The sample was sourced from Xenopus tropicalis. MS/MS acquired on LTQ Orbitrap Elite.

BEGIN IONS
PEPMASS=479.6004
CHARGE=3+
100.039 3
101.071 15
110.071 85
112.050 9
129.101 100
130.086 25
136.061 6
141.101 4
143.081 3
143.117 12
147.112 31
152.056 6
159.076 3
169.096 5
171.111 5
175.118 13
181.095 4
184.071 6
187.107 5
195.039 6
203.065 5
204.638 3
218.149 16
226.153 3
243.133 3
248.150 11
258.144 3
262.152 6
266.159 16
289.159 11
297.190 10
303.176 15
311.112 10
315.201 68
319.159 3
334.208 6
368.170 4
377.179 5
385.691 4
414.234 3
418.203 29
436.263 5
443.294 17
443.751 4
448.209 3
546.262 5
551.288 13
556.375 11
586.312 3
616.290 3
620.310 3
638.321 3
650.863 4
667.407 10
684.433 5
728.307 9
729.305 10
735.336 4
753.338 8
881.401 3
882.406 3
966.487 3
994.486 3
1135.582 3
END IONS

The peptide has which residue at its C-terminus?
Residue: lysine (K).

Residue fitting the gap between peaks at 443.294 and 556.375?
With a residue mass of 113.084, leucine or isoleucine (L/I) matches the gap of 113.081.

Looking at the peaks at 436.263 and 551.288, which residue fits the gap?
Measured gap 115.025 versus residue mass 115.027: a match to aspartate (D).

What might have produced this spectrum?
HKGLDSN(+0.98)QLKPAK
Match probability: 99%
Other candidates: n/a

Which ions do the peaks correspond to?
mz,ion
101.071,imm. Q
110.071,imm. H
129.101,y1-H2O
130.086,y1-NH3
141.101,internal PA-CO
143.117,internal GL-CO
147.112,y1
169.096,internal PA
171.111,internal GL
203.065,internal DS
218.149,y2
226.153,internal KP
248.150,b2-H2O
266.159,b2
297.190,y3-H2O
315.201,y3
334.208,y6-NH3^2
368.170,b7-H2O^2
377.179,b7^2
414.234,internal KGLD
436.263,b4
443.294,y4
443.751,y8^2
551.288,b5
556.375,y5
586.312,y11^2
620.310,b6-H2O
638.321,b6
667.407,y6-NH3
684.433,y6
735.336,b7-H2O
753.338,b7
881.401,b8
882.406,b8 13C
966.487,a9
994.486,b9

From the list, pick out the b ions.
b2, b4, b5, b6, b7, b8 and b9.

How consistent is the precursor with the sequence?
Error +0.7 ppm vs. calculated m/z 479.6001.

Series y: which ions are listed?
y1, y2, y3, y4, y5, y6, y8 and y11.

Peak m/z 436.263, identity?
Ion: b4. m/z: 436.263. Corresponds to the first 4 residues (HKGL), charge 1+.